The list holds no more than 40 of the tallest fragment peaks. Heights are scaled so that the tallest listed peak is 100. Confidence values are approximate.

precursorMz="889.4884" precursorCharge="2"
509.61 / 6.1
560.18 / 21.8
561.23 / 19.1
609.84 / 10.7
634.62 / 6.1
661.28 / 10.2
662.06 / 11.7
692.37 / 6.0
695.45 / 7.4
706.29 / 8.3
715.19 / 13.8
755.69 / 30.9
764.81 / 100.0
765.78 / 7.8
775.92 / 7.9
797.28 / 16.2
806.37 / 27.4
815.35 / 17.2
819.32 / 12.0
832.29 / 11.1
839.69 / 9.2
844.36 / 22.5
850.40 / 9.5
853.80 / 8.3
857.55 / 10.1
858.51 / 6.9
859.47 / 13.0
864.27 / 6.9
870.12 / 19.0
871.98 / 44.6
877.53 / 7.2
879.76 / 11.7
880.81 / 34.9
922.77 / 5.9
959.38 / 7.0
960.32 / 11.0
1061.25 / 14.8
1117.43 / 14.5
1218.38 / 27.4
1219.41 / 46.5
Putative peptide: [TMTpro]-VTGPQATTGTPLVTM
Confidence in the match: medium
Other candidates: none
Observed mass: 1776.962 Da
Peak labels:
mz,ion
560.18,y5
661.28,y6
819.32,y8
959.38,b7
1117.43,b9
880.81,parent-18(2+)

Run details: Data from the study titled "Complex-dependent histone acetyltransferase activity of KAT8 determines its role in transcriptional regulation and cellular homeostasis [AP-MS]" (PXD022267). The sample was taken from Homo sapiens. The sample: strain: THP-1; material: cells, anti-FLAG immunoprecipitate; treatment: anti-FLAG pull-down; mixed bait: parental, FLAG-KANSL2, FLAG-KANSL3, FLAG-KAT8. Enzyme: trypsin. The spectra come from Orbitrap Fusion Lumos, and fragmentation was by CID. Low-resolution MS/MS; allow 0.5 m/z on fragment masses.